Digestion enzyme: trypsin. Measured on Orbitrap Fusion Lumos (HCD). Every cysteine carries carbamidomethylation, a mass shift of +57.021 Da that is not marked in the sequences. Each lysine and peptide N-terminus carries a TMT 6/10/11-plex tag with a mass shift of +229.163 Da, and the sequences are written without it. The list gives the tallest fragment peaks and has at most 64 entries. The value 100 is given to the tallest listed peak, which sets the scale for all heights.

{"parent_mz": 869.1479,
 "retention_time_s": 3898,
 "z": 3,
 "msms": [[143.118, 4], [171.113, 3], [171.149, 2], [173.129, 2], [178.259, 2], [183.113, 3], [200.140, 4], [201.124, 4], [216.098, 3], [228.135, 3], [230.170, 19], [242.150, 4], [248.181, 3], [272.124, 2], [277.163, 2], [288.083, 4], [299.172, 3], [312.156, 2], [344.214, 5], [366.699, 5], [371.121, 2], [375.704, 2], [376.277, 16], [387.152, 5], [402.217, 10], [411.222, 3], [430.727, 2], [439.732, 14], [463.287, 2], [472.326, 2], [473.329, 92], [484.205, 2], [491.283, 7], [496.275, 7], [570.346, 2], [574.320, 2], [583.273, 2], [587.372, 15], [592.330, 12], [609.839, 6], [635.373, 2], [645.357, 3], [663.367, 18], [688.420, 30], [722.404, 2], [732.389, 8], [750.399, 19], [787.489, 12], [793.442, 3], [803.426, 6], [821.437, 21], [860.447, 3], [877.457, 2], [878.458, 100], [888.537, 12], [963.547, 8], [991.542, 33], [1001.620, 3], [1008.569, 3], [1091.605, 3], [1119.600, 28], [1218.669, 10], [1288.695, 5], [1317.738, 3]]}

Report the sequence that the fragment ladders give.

The 3+ precursor ion, m/z 869.1479, has neutral mass 2604.422 Da.

y ladder, read from the C-terminal end, beginning with water plus a proton (19.018):
y1 376.277: +357.259 = K(+229.16)
y2 473.329: +97.052 = P
y3 587.372: +114.043 = N
y4 688.420: +101.048 = T
y5 787.489: +99.069 = V
y6 888.537: +101.048 = T
y7 1001.620: +113.083 = L/I
y? 1288.695: +287.075 = an unassigned stretch
From the last y ion to the intact peptide (MH+): 1316.73 = an unassigned stretch

b-ion series, N-terminus onward, starting at 1.007 (a proton):
b1 344.214: +343.207 = N with the terminal +229.16
b2 491.283: +147.069 = F
b3 592.330: +101.047 = T
b4 663.367: +71.037 = A
b5 750.399: +87.032 = S
b6 821.437: +71.038 = A
b7 878.458: +57.021 = G
b8 991.542: +113.084 = L/I
b9 1119.600: +128.058 = Q
b10 1218.669: +99.069 = V
b11 1317.738: +99.069 = V

Partial sequence: NFTASAGLQVV{287.075}LTVTNPK. Each L may be isoleucine.

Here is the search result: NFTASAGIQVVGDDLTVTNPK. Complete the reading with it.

Gap 287.075 -> GDD (287.075)
The peptide's calculated mass is 2604.416 Da.

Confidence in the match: near certain
What each peak is: 376.277 -> y1 +K, 473.329 -> y2 +P, 587.372 -> y3 +N, 688.420 -> y4 +T, 787.489 -> y5 +V, 888.537 -> y6 +T, 1001.620 -> y7 +L, 1288.695 -> y10 +GDD, 344.214 -> b1 +N, 491.283 -> b2 +F, 592.330 -> b3 +T, 663.367 -> b4 +A, 750.399 -> b5 +S, 821.437 -> b6 +A, 878.458 -> b7 +G, 991.542 -> b8 +I, 1119.600 -> b9 +Q, 1218.669 -> b10 +V, 1317.738 -> b11 +V, 570.346 -> y3-17, 574.320 -> b3-18, 645.357 -> b4-18, 732.389 -> b5-18, 803.426 -> b6-18, 860.447 -> b7-18, 463.287 -> a2, 635.373 -> a4, 722.404 -> a5, 793.442 -> a6, 963.547 -> a8, 1091.605 -> a9, 143.118 -> internal GI-28, 171.113 -> internal GI, 173.129 -> internal TV-28, 183.113 -> internal TV-18, 200.140 -> internal QV-28, 201.124 -> internal TV, 216.098 -> internal TN, 228.135 -> internal QV, 242.150 -> internal IQ, 272.124 -> internal VGD, 288.083 -> internal GDD, 299.172 -> internal GIQ, 387.152 -> internal VGDD, 230.170 -> tag ion